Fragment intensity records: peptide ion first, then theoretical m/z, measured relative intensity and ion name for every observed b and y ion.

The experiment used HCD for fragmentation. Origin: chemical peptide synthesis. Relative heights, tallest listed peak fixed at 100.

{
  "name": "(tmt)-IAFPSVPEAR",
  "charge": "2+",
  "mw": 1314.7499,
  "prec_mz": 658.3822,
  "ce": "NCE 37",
  "msms": {"175.119": [43, "y1"], "246.156": [100, "y2"], "343.254": [67, "b1"], "375.199": [1, "y3"], "378.206": [1, "y7^2+"], "414.291": [85, "b2"], "472.251": [24, "y4"], "561.360": [71, "b3"], "571.320": [5, "y5"], "745.445": [27, "b5"], "755.405": [51, "y7"], "844.513": [23, "b6"], "902.473": [20, "y8"], "973.510": [47, "y9"], "1070.608": [10, "b8"], "1141.646": [6, "b9"]}
}

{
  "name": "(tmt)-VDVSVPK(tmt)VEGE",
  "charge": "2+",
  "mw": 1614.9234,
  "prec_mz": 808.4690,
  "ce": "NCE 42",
  "msms": {"329.239": [21, "b1"], "444.266": [100, "b2"], "543.334": [33, "b3"], "592.376": [18, "b7^2+"], "630.366": [87, "b4"], "641.910": [6, "b8^2+"], "706.432": [5, "b9^2+"], "729.434": [32, "b5"], "790.451": [6, "y5"], "826.487": [2, "b6"], "887.504": [76, "y6"], "986.572": [5, "y7"], "1073.604": [6, "y8"], "1172.672": [4, "y9"], "1287.699": [4, "y10"]}
}

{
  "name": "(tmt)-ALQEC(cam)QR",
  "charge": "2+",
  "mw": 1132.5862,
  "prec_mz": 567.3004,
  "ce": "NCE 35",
  "msms": {"175.119": [100, "y1"], "301.207": [37, "b1"], "303.178": [6, "y2"], "414.291": [40, "b2"], "463.208": [34, "y3"], "542.350": [47, "b3"], "592.251": [9, "y4"], "671.393": [59, "b4"], "720.309": [18, "y5"], "831.423": [26, "b5"], "833.393": [38, "y6"]}
}

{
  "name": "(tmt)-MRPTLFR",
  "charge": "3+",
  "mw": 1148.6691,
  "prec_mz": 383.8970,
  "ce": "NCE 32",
  "msms": {"175.119": [74, "y1"], "259.160": [74, "b2^2+"], "317.190": [17, "y5^2+"], "322.187": [57, "y2"], "358.210": [30, "b4^2+"], "361.211": [39, "b1"], "395.240": [9, "y6^2+"], "414.752": [35, "b5^2+"], "435.271": [70, "y3"], "488.286": [39, "b6^2+"], "517.312": [4, "b2"], "536.319": [52, "y4"], "633.372": [100, "y5"], "828.496": [4, "b5"]}
}

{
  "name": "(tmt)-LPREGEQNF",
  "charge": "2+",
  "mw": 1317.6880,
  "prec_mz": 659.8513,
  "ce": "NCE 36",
  "msms": {"166.086": [10, "y1"], "280.129": [8, "y2"], "343.254": [63, "b1"], "363.229": [7, "b4^2+"], "391.740": [2, "b5^2+"], "408.188": [2, "y3"], "440.307": [2, "b2"], "456.261": [35, "b6^2+"], "520.290": [26, "b7^2+"], "577.312": [46, "b8^2+"], "596.408": [2, "b3"], "782.472": [2, "b5"], "879.396": [3, "y7"], "911.515": [12, "b6"], "976.448": [100, "y8"], "1039.573": [8, "b7"], "1153.616": [3, "b8"]}
}

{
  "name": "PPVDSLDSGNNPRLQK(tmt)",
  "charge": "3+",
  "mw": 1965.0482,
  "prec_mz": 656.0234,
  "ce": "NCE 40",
  "msms": {"195.113": [8, "b2"], "294.181": [6, "b3"], "376.276": [32, "y1"], "409.208": [13, "b4"], "435.790": [14, "y5^2+"], "492.811": [3, "y6^2+"], "496.240": [2, "b5"], "504.334": [8, "y2"], "549.833": [2, "y7^2+"], "578.343": [11, "y8^2+"], "617.418": [10, "y3"], "621.859": [86, "y9^2+"], "679.373": [41, "y10^2+"], "724.351": [6, "b7"], "735.915": [21, "y11^2+"], "779.431": [60, "y12^2+"], "795.897": [2, "b15^2+"], "836.944": [100, "y13^2+"], "870.572": [5, "y5"], "886.479": [42, "y14^2+"], "935.005": [37, "y15^2+"], "1242.712": [4, "y9"], "1357.739": [4, "y10"]}
}

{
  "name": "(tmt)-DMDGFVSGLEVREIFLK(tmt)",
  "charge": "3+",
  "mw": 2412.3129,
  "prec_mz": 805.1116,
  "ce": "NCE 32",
  "msms": {"345.197": [20, "b1"], "376.276": [37, "y1"], "476.238": [6, "b2"], "489.360": [22, "y2"], "517.832": [3, "y6^2+"], "567.366": [100, "y7^2+"], "591.265": [64, "b3"], "636.428": [19, "y3"], "648.286": [6, "b4"], "716.940": [4, "y10^2+"], "749.512": [10, "y4"], "760.456": [11, "y11^2+"], "768.390": [12, "b12^2+"], "795.354": [12, "b5"], "809.990": [6, "y12^2+"], "832.911": [6, "b13^2+"], "878.555": [12, "y5"], "883.524": [3, "y13^2+"], "889.453": [4, "b14^2+"], "894.423": [9, "b6"], "912.035": [54, "y14^2+"], "962.987": [5, "b15^2+"], "969.549": [7, "y15^2+"], "981.455": [3, "b7"], "1019.529": [7, "b16^2+"], "1035.069": [11, "y16^2+"], "1038.476": [6, "b8"], "1151.560": [3, "b9"], "1280.603": [13, "b10"]}
}

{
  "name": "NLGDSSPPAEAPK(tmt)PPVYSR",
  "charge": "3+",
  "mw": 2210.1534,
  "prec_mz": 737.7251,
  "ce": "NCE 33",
  "msms": {"175.119": [7, "y1"], "228.134": [26, "b2"], "262.151": [2, "y2"], "285.156": [3, "b3"], "359.698": [1, "y6^2+"], "400.183": [4, "b4"], "425.214": [2, "y3"], "574.247": [2, "b6"], "586.853": [21, "y8^2+"], "621.336": [2, "y5"], "622.372": [21, "y9^2+"], "686.893": [6, "y10^2+"], "718.388": [17, "y6"], "722.411": [6, "y11^2+"], "770.938": [37, "y12^2+"], "819.464": [100, "y13^2+"], "862.980": [13, "y14^2+"], "906.496": [16, "y15^2+"], "964.010": [7, "y16^2+"], "992.521": [28, "y17^2+"], "1172.699": [9, "y8"], "1243.736": [4, "y9"], "1372.779": [1, "y10"], "1443.816": [1, "y11"], "1540.869": [3, "y12"]}
}

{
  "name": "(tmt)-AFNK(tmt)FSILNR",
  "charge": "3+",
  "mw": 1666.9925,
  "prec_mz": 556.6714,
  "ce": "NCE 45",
  "msms": {"175.119": [100, "y1"], "289.162": [12, "y2"], "301.207": [42, "b1"], "402.246": [11, "y3"], "448.276": [23, "b2"], "460.292": [57, "b4^2+"], "515.330": [12, "y4"], "533.826": [31, "b5^2+"], "553.848": [3, "y7^2+"], "562.319": [22, "b3"], "577.342": [67, "b6^2+"], "602.362": [22, "y5"], "610.869": [6, "y8^2+"], "633.884": [7, "b7^2+"], "684.404": [8, "y9^2+"], "690.426": [9, "b8^2+"], "749.430": [18, "y6"]}
}

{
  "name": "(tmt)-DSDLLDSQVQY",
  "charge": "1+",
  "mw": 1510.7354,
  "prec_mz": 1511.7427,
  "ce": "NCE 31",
  "msms": {"345.197": [10, "b1"], "432.229": [3, "b2"], "547.256": [53, "b3"], "660.340": [28, "b4"], "773.424": [30, "b5"], "888.451": [100, "b6"], "975.483": [24, "b7"], "1103.542": [59, "b8"], "1202.610": [35, "b9"], "1330.669": [21, "b10"]}
}